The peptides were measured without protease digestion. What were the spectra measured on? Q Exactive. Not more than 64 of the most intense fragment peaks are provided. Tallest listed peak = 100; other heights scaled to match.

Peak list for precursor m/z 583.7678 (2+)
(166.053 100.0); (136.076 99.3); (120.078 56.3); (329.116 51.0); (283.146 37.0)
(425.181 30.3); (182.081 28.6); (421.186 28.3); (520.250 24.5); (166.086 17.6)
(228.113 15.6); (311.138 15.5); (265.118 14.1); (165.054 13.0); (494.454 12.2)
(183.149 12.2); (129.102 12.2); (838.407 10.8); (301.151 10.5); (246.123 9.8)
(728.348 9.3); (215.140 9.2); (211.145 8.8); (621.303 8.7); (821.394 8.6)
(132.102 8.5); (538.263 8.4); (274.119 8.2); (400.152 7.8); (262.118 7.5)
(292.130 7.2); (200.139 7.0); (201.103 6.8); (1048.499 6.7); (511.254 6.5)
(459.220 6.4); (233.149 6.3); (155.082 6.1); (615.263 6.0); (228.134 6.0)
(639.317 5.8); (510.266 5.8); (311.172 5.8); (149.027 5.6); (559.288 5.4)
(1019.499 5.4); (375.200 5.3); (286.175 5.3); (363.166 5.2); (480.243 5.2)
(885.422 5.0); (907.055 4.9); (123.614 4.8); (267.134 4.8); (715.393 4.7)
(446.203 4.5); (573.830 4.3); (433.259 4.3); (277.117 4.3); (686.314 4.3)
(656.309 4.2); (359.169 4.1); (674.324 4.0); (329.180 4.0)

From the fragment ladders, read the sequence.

Precursor (2+) at m/z 583.7678: neutral mass 1165.521 Da.

The y series is read from the C-terminus and starts from water plus a proton (19.018):
y1 166.053: +147.035 = M(+15.99)
y2 329.116: +163.063 = Y
y3 400.152: +71.036 = A
Subtracting the last y ion from MH+: 766.38 = an unread stretch

From a start of one proton (1.007), the b ions read from the N-terminal end:
b2 311.138: +310.131 = a gap that may be F + Y (this step gives no order)
b3 425.181: +114.043 = N
b4 538.263: +113.082 = L/I
b5 639.317: +101.054 = T
b7 838.407: +199.090 = a gap that may be A + Q (this step gives no order)
Spacing between the final b ion and MH+ minus water: 310.11 = a gap that may be M(+15.99) + Y (this step gives no order)

Given the precursor mass, the b ion at 639.317 and the y ion at 400.152 break bonds that are 128.07 apart: Q

Result: <310.131>NLTQAYM(ox), incomplete where a mass is shown. I and L are not distinguished.

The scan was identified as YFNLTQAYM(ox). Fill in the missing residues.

Gap 310.131 -> YF (310.132)
The peptide's calculated mass is 1165.511 Da.

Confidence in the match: firm, 99%
Fragment assignments: y1 (166.053) | Imm-Y (136.076) | y2 (329.116) | a2 (283.146) | b3 (425.181) | b4-H2O (520.250) | b2 (311.138) | y2-CH4SO (265.118) | b7 (838.407) | TQA internal (301.151) | LT internal (215.140) | b5-H2O (621.303) | b4 (538.263) | y3 (400.152) | FN internal (262.118) | NL-CO internal (200.139) | NL internal (228.134) | b5 (639.317) | a4 (510.266) | NLT-H2O internal (311.172) | FNL internal (375.200) | QAY internal (363.166) | NLT internal (329.180)